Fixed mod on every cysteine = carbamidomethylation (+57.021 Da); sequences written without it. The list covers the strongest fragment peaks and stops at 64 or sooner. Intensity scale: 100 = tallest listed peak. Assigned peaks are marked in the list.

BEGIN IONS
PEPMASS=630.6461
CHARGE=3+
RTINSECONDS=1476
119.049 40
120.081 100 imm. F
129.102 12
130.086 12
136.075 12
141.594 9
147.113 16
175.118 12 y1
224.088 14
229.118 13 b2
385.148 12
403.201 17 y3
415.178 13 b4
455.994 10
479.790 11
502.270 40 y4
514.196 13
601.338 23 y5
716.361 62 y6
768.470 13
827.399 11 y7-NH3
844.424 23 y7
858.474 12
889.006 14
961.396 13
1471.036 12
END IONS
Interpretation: IDADIEEFLQDVVNNR
Confidence: 0.99
Theoretical neutral mass: 1888.9167 Da
Precursor mass error: -0.1 ppm
Intensity explained: 58%
Bond coverage: 8 of 15
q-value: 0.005
From protein: Uncharacterized protein (DDB_G0284055, Q54Q82)
Protein positions: 28-43
Protein's organism: Dictyostelium discoideum
Measured neutral mass: 1888.916 Da
Order not shown by the fragments: I1-D2, A3-D4, I5-L9

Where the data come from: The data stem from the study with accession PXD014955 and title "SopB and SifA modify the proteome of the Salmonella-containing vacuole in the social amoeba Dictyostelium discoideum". Organisms in this study: Dictyostelium discoideum and Salmonella enterica subsp. enterica serovar Typhimurium str. 14028S. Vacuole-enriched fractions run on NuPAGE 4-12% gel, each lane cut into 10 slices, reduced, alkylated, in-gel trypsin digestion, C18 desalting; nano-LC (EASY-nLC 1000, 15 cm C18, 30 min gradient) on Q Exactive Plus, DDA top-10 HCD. Recorded for this sample: fraction: gel slice 6. The protease used was trypsin. Fragmentation = HCD.